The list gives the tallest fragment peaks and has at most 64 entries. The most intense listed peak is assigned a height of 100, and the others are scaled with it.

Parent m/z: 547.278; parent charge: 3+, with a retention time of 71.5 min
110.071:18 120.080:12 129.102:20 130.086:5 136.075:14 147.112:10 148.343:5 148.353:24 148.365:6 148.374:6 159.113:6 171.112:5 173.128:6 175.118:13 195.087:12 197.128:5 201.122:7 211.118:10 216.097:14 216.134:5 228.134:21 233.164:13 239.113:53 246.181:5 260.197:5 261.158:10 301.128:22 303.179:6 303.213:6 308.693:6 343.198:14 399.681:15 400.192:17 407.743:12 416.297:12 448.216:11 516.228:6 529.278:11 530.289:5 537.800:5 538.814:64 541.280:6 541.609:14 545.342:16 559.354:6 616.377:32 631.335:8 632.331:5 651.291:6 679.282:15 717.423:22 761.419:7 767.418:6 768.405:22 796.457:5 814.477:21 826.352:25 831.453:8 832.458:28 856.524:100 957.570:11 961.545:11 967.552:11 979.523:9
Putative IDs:
#1 TNYHYFPTAELKR	0.99
PTMs: none
Cleavages seen: 10 of 12
Observed mass: 1638.812 Da
Peak annotations: 110.071 [immonium H]; 120.080 [immonium F]; 136.075 [immonium Y]; 175.118 [y1]; 216.097 [b2]; 303.213 [y2]; 308.693 [y5^2]; 407.743 [y7^2]; 416.297 [y3]; 541.280 [precursor-H2O^3]; 541.609 [precursor-NH3^3]; 545.342 [y4]; 616.377 [y5]; 631.335 [y10^2]; 651.291 [a5]; 679.282 [b5]; 717.423 [y6]; 796.457 [y7-H2O]; 814.477 [y7]; 826.352 [b6]; 961.545 [y8]

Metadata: Conditions of this sample: organism: Saccharomyces cerevisiae. Digestion was done with trypsin. The experiment used HCD for fragmentation.